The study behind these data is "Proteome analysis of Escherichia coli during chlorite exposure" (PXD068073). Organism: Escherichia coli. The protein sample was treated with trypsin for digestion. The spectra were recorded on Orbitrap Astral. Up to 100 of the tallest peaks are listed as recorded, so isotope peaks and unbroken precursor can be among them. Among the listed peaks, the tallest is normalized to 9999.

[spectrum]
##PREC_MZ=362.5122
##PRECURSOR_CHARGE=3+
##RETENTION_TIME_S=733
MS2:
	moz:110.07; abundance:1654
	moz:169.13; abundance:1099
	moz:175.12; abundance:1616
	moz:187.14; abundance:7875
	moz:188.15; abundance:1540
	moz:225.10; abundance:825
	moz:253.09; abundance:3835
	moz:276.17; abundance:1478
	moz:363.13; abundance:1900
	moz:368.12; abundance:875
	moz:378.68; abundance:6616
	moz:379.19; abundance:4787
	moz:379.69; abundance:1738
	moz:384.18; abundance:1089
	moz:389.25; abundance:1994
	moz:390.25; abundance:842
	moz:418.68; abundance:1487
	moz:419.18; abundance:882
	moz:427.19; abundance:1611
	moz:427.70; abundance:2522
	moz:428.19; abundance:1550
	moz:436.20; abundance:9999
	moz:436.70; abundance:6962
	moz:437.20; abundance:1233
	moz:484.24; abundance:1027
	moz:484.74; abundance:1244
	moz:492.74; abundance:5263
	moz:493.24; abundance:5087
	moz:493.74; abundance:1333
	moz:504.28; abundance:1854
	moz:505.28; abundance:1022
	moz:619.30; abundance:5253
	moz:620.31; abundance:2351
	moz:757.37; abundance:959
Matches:
  TLDHDDLTR (confidence 99%)
Modified residues: none
Explained intensity: 85%
Bond coverage: 8 of 8
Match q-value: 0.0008
Protein match: Protein-methionine-sulfoxide reductase catalytic subunit MsrP (msrP, Q8XB74)
Measured neutral mass: 1084.515 Da
Cleavage: one end was not made by the enzyme
Ion assignments:
175.12: y1
276.17: y2
389.25: y3
504.28: y4
619.30: y5
378.68: y6++
436.20: y7++
492.74: y8++
427.19: y7-H2O++
187.14: a2
225.10: int DH-CO
253.09: int DH
368.12: int DHD
110.07: H immonium
188.15: a2 iso1
379.19: y6++ iso1
379.69: y6++ iso2
390.25: y3 iso1
436.70: y7++ iso1
437.20: y7++ iso2
493.24: y8++ iso1
493.74: y8++ iso2
505.28: y4 iso1
620.31: y5 iso1